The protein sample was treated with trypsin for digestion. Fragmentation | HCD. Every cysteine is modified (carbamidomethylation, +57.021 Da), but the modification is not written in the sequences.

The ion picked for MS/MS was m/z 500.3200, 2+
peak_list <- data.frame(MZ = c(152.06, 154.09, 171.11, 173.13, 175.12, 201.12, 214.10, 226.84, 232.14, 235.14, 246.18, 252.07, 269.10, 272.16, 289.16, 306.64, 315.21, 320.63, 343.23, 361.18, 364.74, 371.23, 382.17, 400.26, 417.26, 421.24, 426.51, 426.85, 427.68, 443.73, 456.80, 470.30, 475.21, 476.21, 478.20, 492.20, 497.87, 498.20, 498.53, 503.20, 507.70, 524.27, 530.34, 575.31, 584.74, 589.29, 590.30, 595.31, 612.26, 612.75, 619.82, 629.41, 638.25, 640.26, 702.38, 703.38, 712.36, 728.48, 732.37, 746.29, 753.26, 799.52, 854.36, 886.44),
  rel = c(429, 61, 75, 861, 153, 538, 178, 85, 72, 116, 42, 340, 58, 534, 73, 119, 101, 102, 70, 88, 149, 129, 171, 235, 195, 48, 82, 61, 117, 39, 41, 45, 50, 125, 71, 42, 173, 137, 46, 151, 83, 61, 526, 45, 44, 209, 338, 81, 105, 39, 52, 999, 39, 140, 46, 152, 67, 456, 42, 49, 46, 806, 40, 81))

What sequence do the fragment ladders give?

The precursor sits at m/z 500.3200 with charge 2+, so the neutral mass is 998.625 Da.

Reading from the C-terminal end, the y series starts at water plus a proton (19.018):
y1 175.12: +156.10 = R
y2 289.16: +114.04 = N
y3 417.26: +128.10 = K
y4 530.34: +113.08 = L/I
y5 629.41: +99.07 = V
y6 728.48: +99.07 = V
y7 799.52: +71.04 = A
MH+ exceeds the last y ion by 200.11, corresponding to a gap that could be L/I + S, or T + V

b ions read from the N-terminal end; the starting point is a proton (1.007):
b2 201.12: +200.11 = a gap that could be L/I + S, or T + V
b3 272.16: +71.04 = A
b4 371.23: +99.07 = V
b5 470.30: +99.07 = V

The steps fix (200.11 Da)AVVLKNR, where a mass stands for residues that they leave open. Mass does not tell L from I, so L stands for either.

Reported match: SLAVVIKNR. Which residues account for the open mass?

SL accounts for the 200.11 gap (calc. 200.116).
Its calculated mass is 998.624 Da, and the precursor gives 998.625.

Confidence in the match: firm, 99%
Peak annotations: 171.11 = int AV, 173.13 = a2, 175.12 = y1, 201.12 = b2, 272.16 = b3, 289.16 = y2, 315.21 = y5++, 343.23 = a4, 364.74 = y6++, 371.23 = b4, 400.26 = y7++, 417.26 = y3, 456.80 = y8++, 470.30 = b5, 530.34 = y4, 629.41 = y5, 728.48 = y6, 799.52 = y7